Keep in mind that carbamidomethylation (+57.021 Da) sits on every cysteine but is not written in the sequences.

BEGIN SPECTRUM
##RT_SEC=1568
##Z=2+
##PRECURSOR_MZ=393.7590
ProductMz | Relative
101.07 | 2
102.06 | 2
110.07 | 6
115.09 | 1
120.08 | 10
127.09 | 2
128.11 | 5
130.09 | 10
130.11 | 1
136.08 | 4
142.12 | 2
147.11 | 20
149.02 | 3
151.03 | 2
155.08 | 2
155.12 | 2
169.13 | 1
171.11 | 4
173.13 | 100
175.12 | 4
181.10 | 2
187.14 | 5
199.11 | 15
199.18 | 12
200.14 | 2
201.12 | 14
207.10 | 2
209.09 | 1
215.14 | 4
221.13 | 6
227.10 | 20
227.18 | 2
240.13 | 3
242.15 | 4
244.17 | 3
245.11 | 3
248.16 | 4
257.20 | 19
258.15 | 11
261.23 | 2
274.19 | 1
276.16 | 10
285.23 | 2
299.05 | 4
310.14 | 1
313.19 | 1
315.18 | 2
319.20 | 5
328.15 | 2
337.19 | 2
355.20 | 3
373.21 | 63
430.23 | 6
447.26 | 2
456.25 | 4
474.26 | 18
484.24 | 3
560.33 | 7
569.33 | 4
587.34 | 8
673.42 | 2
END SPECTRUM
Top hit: IIIQATK
Confidence: 90%
Runners-up: none found
Modified residues: none | Precursor error: +3.0 ppm | Intensity explained: 15% | Bond coverage: 6 of 6 | Observed mass: 785.503 Da
Assigned peaks:
* 147.11 = y1+
* 199.18 = a2+
* 130.09 = y1-NH3+
* 560.33 = y5+
* 430.23 = y4-NH3+
* 319.20 = y3+
* 248.16 = y2+
* 101.07 = imm(Q)
* 227.18 = b2+
* 447.26 = y4+
* 673.42 = y6+

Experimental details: Experimental condition: material: cell pellet. The digestion used trypsin. Instrument | Q Exactive.